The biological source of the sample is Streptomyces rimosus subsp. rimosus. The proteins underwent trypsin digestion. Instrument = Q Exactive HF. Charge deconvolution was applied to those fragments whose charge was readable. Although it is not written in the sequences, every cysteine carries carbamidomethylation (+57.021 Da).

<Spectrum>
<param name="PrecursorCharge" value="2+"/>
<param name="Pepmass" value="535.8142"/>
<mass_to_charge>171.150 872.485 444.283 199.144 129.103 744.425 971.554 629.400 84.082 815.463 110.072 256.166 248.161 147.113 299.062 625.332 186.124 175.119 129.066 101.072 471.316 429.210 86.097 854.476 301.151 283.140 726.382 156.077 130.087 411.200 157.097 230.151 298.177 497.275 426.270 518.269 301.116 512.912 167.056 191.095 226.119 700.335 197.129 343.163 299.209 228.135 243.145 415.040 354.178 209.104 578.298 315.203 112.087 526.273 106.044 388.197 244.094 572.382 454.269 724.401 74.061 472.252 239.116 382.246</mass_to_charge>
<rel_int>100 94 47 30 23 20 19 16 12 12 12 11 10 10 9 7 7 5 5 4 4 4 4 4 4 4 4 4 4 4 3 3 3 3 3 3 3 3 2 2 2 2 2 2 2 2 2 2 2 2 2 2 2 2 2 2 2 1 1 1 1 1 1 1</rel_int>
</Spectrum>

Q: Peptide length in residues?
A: The peptide has 11 residues.

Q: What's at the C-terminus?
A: Residue: lysine (K).

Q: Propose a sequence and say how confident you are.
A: VVGADGKPVTK (prob. 0.99)

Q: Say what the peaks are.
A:
171.150 → a2
872.485 → y9
444.283 → y4
199.144 → b2
129.103 → y1-H2O
744.425 → y7
971.554 → y10
629.400 → y6
84.082 → immonium K-NH3
815.463 → y8
256.166 → b3
248.161 → y2
147.113 → y1
186.124 → internal-GK
129.066 → internal-GA
101.072 → internal-GA-CO
854.476 → y9-H2O
301.151 → internal-DGK
130.087 → y1-NH3
157.097 → internal-VG
230.151 → y2-H2O
298.177 → internal-PVT
426.270 → y4-H2O
301.116 → internal-GADG
197.129 → internal-PV
343.163 → internal-VGAD
228.135 → internal-VGA
315.203 → y6 2+
244.094 → internal-GAD
572.382 → y5
724.401 → b8
74.061 → immonium T
382.246 → internal-GKPV

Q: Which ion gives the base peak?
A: m/z 171.150 corresponds to a2, i.e. the first 2 residues (VV), charge 1+, minus CO.

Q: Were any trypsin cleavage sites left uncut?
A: It has none.

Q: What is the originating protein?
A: TQXA domain-containing protein (SRIMR7_26685, A0ABY3Z6I0), residues 237 to 247.

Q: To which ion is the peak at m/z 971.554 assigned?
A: The ion observed at m/z 971.554 is y10. It represents the last 10 residues (VGADGKPVTK), charge 1+.